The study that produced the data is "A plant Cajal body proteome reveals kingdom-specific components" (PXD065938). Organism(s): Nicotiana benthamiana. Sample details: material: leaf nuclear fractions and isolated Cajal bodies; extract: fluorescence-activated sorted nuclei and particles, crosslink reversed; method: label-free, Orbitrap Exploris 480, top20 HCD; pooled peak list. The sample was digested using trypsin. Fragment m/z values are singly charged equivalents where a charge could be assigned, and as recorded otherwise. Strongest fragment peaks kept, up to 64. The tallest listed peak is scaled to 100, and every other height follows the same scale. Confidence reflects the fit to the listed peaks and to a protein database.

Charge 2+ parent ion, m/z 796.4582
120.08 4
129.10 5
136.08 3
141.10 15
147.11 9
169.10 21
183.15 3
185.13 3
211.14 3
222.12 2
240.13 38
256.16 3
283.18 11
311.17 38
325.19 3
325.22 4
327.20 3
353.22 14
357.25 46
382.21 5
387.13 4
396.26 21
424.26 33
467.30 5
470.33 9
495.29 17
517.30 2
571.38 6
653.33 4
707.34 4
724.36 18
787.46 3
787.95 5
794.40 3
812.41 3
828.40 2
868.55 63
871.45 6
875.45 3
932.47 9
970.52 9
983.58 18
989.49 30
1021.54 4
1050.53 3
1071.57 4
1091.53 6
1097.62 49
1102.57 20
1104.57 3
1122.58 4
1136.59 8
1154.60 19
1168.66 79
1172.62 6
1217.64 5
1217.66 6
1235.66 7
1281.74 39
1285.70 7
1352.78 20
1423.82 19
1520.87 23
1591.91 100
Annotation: 147.11 y1, 357.25 y3, 470.33 y4, 571.38 y5, 868.55 y8, 983.58 y9, 1097.62 y10, 1168.66 y11, 1281.74 y12, 1352.78 y13, 1423.82 y14, 1520.87 y15, 169.10 b2, 240.13 b3, 311.17 b4, 424.26 b5, 495.29 b6, 724.36 b8, 1021.54 b11, 1122.58 b12, 1235.66 b13, 129.10 y1-H2O, 222.12 b3-H2O, 707.34 b8-NH3, 1104.57 b12-H2O, 1217.66 b13-H2O, 141.10 a2, 283.18 a4, 396.26 a5, 467.30 a6, 787.46 p-H2O^2, 1591.91 p, 183.15 LP-CO internal, 185.13 AL internal, 211.14 LP internal, 256.16 AAL internal, 327.20 AALA internal, 353.22 PAAL internal
What it could be:
#1 APAALANDPSLTLPIK (confidence 0.99)
PTMs: none | Molecular formula: C72H122N18O22 | Calculated monoisotopic mass: 1590.8981 Da | Error: +2.3 ppm | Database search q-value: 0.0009 | Precursor neutral mass: 1590.902 Da